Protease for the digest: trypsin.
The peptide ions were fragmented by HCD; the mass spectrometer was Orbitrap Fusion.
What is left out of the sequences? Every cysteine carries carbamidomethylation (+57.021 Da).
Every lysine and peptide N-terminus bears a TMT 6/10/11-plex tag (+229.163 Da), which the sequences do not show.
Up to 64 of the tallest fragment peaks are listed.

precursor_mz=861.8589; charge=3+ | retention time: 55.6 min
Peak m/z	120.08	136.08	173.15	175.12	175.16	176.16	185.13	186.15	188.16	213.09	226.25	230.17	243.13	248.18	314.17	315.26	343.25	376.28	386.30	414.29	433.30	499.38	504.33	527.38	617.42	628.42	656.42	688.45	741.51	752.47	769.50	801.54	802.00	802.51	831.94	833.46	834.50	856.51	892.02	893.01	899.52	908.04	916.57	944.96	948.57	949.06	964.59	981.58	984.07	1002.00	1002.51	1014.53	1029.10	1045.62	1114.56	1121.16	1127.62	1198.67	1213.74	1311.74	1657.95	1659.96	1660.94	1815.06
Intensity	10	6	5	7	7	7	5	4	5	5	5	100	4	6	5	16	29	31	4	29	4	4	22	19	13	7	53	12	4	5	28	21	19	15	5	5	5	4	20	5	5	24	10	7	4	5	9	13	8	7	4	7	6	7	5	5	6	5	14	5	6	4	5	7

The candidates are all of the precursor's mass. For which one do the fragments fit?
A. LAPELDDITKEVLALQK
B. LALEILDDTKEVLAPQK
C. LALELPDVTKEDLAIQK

Choice C, LALELPDVTKEDLAIQK. The b and y ion matches total 11 for A, 12 for B and 24 for C.

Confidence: almost certain
What each peak is:
m/z 185.13: AL internal
m/z 213.09: PD internal
m/z 230.17: cleaved tag
m/z 243.13: LE internal
m/z 314.17: ALE internal
m/z 315.26: a1
m/z 343.25: b1
m/z 376.28: y1
m/z 386.30: a2
m/z 414.29: b2
m/z 499.38: a3
m/z 504.33: y2
m/z 527.38: b3
m/z 617.42: y3
m/z 628.42: a4
m/z 656.42: b4
m/z 688.45: y4
m/z 741.51: a5
m/z 752.47: y9(2+)
m/z 769.50: b5
m/z 801.54: y5
m/z 802.00: y10(2+)
m/z 834.50: b11(2+)
m/z 892.02: b12(2+)
m/z 908.04: y12(2+)
m/z 916.57: y6
m/z 948.57: b13(2+)
m/z 964.59: y13(2+)
m/z 981.58: b7
m/z 984.07: b14(2+)
m/z 1029.10: y14(2+)
m/z 1045.62: y7
m/z 1121.16: y16(2+)
m/z 1815.06: y12